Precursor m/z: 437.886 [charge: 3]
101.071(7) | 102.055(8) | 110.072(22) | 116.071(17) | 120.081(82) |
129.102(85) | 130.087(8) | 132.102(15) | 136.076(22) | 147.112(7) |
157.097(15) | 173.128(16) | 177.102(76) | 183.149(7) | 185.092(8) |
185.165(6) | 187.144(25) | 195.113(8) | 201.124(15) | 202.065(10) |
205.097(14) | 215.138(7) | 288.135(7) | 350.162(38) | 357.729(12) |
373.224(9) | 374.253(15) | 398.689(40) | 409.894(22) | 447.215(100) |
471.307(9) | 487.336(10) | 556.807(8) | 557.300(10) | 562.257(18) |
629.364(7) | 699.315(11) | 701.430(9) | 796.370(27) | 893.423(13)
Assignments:
ion	m/z
y(5)+	562.257
y(6)+	699.315
y(6)++	350.162
y(7)+	796.370
y(7)++	398.689
y(8)+	893.423
y(8)++	447.215
b(2)+	205.097
b(3)-H2O+	288.135
a(2)+	177.102
internal TL-CO	187.144
internal PP	195.113
internal TL	215.138
imm(E)	102.055
imm(H)	110.072
imm(F)	120.081
Sequence: GFTLPPHNSRGE (90%)
Mods: none; Theoretical neutral mass: 1310.6367 Da; Cleavages seen: 5 of 11; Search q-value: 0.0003; Observed mass: 1310.636 Da; Order taken from the database: G1-F2, T3-L4, N8-E12

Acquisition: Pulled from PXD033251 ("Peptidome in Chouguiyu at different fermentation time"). The sample under study is from Siniperca chuatsi. Recorded for this sample: material: fermented fish (Chouguiyu); treatment: spontaneous fermentation; time: 8 days fermentation; extract: peptide extract (0.01 M HCl, ethanol deproteinised). The peptides were not produced by a protease digestion step. Fragmentation was carried out by HCD, with Q Exactive HF as the instrument.